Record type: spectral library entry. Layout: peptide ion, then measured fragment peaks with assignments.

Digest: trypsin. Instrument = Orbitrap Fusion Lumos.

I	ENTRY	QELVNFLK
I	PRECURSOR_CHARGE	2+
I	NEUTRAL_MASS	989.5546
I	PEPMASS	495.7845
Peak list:
101.07/9 a1;
102.05/2 immonium E;
110.07/3;
120.08/27 immonium F;
129.06/5;
129.10/22 y1-H2O;
130.09/22 y1-NH3;
147.11/45 y1;
167.08/6;
169.10/3;
181.13/4;
185.16/16 internal LV-CO;
195.08/17;
212.10/17;
213.09/16;
213.16/7 internal LV;
214.12/10 internal VN;
223.07/2;
230.11/15 a2;
233.16/3;
234.12/10 internal NF-CO;
240.10/14 b2-H2O;
241.08/15 b2-NH3;
242.19/4 y2-H2O;
258.11/11 b2;
260.20/35 y2;
262.12/18 internal NF;
270.11/3;
282.18/3;
308.16/3;
326.17/7;
327.20/10 internal LVN;
353.18/11 b3-H2O;
354.16/24 b3-NH3;
361.19/16 internal VNF;
367.23/4 y6++;
371.19/5 b3;
375.20/16 internal NFL;
396.18/6;
407.27/23 y3;
424.26/2;
425.24/5;
429.25/3;
446.27/7;
452.25/13 b4-H2O;
453.24/6 b4-NH3;
474.27/13 internal LVNF;
478.26/4;
486.27/2;
504.28/16 y4-NH3;
521.31/84 y4;
566.29/59 b5-H2O;
603.34/3;
620.38/76 y5;
620.49/3;
631.34/4;
685.36/16;
713.36/68 b6-H2O;
733.46/57 y6;
798.45/3;
826.45/12 b7-H2O;
844.48/3 y7-H2O;
862.50/12 y7;
972.55/100
END
Conf.: 0.99

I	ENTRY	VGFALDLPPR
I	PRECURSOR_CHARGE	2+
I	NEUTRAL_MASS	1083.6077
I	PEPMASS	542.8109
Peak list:
113.07/13;
120.08/58 immonium F;
129.10/11 a2;
130.09/9;
131.08/49;
141.07/17;
147.11/23;
157.06/5;
157.10/4 b2;
159.08/39;
175.07/6;
191.12/4;
199.18/12;
203.07/8;
219.11/6;
233.16/9;
235.11/36;
246.18/22;
256.09/49;
261.16/6;
263.10/13;
274.10/39;
276.13/5;
304.17/8 b3;
306.14/30;
317.22/23;
319.16/10;
330.18/9;
348.19/8;
350.13/12;
352.20/4 y3-NH3;
369.22/19 y3;
376.19/7;
377.22/3;
387.20/4;
393.18/16;
405.21/8;
419.23/15;
421.17/6;
445.21/8;
463.22/7;
464.29/26;
466.23/4;
482.31/28 y4;
506.26/4;
518.30/4;
551.32/100;
566.30/4;
592.27/5;
597.33/19 y5;
663.31/4;
664.40/98;
681.32/12;
710.42/21 y6;
781.46/21 y7;
811.47/76;
840.36/9;
857.38/4;
926.50/89;
928.52/5 y8;
985.54/14 y9;
995.52/8;
1013.53/31;
1023.51/4
END
Conf.: 0.99

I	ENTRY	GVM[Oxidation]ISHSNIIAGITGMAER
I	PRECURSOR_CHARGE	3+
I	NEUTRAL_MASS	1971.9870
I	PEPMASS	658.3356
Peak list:
120.08/29;
129.10/20 a2;
130.09/4;
133.04/4;
143.12/3;
147.11/15;
157.10/3 b2;
175.12/13 y1;
201.12/4;
204.13/5;
217.13/3;
226.15/18;
227.14/3;
229.12/7;
241.13/5;
242.15/4 internal IAG;
244.16/100;
246.13/18;
248.12/5;
274.12/9;
276.12/3;
317.22/9;
331.13/3;
342.20/11;
358.17/3 y3-NH3;
375.20/3 y3;
391.23/14;
463.27/3;
464.24/5;
500.28/6;
506.24/4 y4;
563.26/25 y5;
647.28/3 y6-NH3;
664.31/38 y6;
670.39/10;
686.30/5;
777.39/4 y7;
778.38/4 b8-CH4SO;
783.47/21;
799.38/3;
824.37/8 b8-H2O;
826.52/3;
834.41/35 y8;
842.38/20 b8;
854.51/13;
854.51/25;
891.46/5 b9-CH4SO;
897.55/15;
898.56/5;
905.45/50 y9;
925.55/72;
927.46/5;
940.46/4;
941.47/6;
942.47/12;
955.46/32 b9;
1018.53/6 y10;
1028.59/3;
1040.53/20;
1042.55/5;
1044.62/83;
1068.55/5 b10;
1072.61/93;
1196.61/9 b12
END
Conf.: 0.99

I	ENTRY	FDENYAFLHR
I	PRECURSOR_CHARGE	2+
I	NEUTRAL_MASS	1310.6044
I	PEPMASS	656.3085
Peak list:
102.05/4 immonium E;
110.07/4 immonium H;
120.08/68 immonium F;
129.10/2;
136.08/10 immonium Y;
175.12/34 y1;
187.14/5;
191.12/4;
215.14/3;
217.10/18;
226.08/6 internal EN-H2O;
235.11/29 a2;
244.09/7 internal EN;
245.07/10 internal DE;
250.12/5 internal NY-CO;
252.14/4;
263.10/41 b2;
278.11/3 internal NY;
295.15/8 y2-NH3;
312.18/28 y2;
315.10/3;
344.12/2;
349.15/3 internal NYA;
359.12/10 internal DEN;
374.14/3 b3-H2O;
381.14/2;
389.15/4 internal ENY-H2O;
392.15/11 b3;
403.72/3 y6++;
407.15/3 internal ENY;
408.23/3 y3-NH3;
425.26/29 y3;
443.15/3;
460.18/3;
461.17/8;
478.19/2 a4;
488.24/2;
489.16/4 b4-NH3;
506.19/8 b4;
510.18/3;
522.18/3 internal DENY;
555.30/2 y4-NH3;
572.33/52 y4;
582.78/4 y9++;
624.23/9;
626.34/5 y5-NH3;
643.37/100 y5;
653.35/6;
669.25/3 b5;
798.37/5;
806.43/61 y6;
816.41/3;
869.41/6;
903.44/8 y7-NH3;
920.47/51 y7;
997.48/2;
1031.50/17 y8-H2O;
1032.49/12 y8-NH3;
1049.51/43 y8;
1098.51/3;
1147.51/12 y9-NH3;
1164.54/25 y9;
1175.52/5;
1176.51/4
END
Conf.: 0.99

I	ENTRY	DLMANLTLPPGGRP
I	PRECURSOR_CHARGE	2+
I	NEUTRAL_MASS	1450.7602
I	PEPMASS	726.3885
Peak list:
104.05/5 immonium M;
110.07/3;
120.08/7;
129.10/11;
130.09/6;
136.08/4;
147.11/10;
159.11/3;
167.08/2;
167.09/25;
169.10/3;
169.13/3;
175.12/4;
178.19/6;
186.12/4;
197.13/3;
201.12/13 a2;
204.13/16;
229.12/15 b2;
233.16/4;
261.16/3;
305.18/20;
311.18/3;
317.13/4;
330.17/3;
344.16/3;
355.16/3;
360.16/10 b3;
418.27/5;
425.24/3;
430.21/2 internal LMAN;
431.20/5 b4;
465.26/5 internal PPGGR;
466.25/2;
468.24/6;
483.27/11 y5;
538.28/20;
563.29/11 y6-NH3;
566.27/29;
580.32/100 y6;
607.32/3;
643.36/3;
658.32/4 b6;
693.40/17 y7;
708.39/3;
724.33/3;
741.35/3;
792.36/12;
794.45/38 y8;
809.40/3;
885.50/21;
907.54/12 y9;
910.48/4;
920.43/25;
922.44/3;
1005.51/5;
1021.58/14 y10;
1022.57/7;
1033.50/27;
1035.52/4;
1092.61/11 y11;
1146.59/12;
1295.66/5;
1450.78/38
END
Conf.: 0.99